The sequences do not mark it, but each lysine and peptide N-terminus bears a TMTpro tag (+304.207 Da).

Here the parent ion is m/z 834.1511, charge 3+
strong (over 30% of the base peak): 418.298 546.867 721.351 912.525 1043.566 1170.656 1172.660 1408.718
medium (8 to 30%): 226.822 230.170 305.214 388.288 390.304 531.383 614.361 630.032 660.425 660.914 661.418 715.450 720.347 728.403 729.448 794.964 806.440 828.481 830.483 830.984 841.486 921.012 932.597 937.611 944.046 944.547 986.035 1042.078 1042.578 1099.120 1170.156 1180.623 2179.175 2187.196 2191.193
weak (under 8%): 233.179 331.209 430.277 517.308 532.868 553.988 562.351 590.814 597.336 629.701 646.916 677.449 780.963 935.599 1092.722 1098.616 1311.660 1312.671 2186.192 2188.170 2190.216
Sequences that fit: {"LIEKPMHMALNPSVGVR": "99%"}
Calculated mass: 2499.4315 Da
Error: -0.0 ppm
Explained intensity: 50%
Bonds covered: 14 of 16
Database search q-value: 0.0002
Interpreted peaks: tag ion 305.214 | y3 331.209 | a1 390.304 | b1 418.298 | y4 430.277 | y5 517.308 | b2 531.383 | b4^2+ 546.867 | internal EK 562.351 | y11^2+ 590.814 | y6-NH3 597.336 | y6 614.361 | b3 660.425 | b6^2+ 660.914 | b6^2+ M+1 661.418 | y7 728.403 | b7^2+ 729.448 | b8^2+ 794.964 | precursor-NH3^3+ 828.481 | b9^2+ 830.483 | b9^2+ M+1 830.984 | y8 841.486 | y9 912.525 | y14^2+ 921.012 | b11^2+ 944.046 | b11^2+ M+1 944.547 | y16^2+ 1042.078 | y16^2+ M+1 1042.578 | y10 1043.566 | b4 1092.722 | y11 1180.623 | y12 1311.660 | y12 M+1 1312.671 | y13 1408.718

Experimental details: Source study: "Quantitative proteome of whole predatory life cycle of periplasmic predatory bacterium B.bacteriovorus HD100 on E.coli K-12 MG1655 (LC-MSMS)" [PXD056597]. In terms of species, the sample is from Bdellovibrio bacteriovorus HD100. The sample: strain: HD100 and K-12 MG1655; material: cell pellet; genotype: wild type; medium: Ca/HEPES buffer. Digestion of the proteins employed trypsin. The instrument used was Orbitrap Fusion Lumos.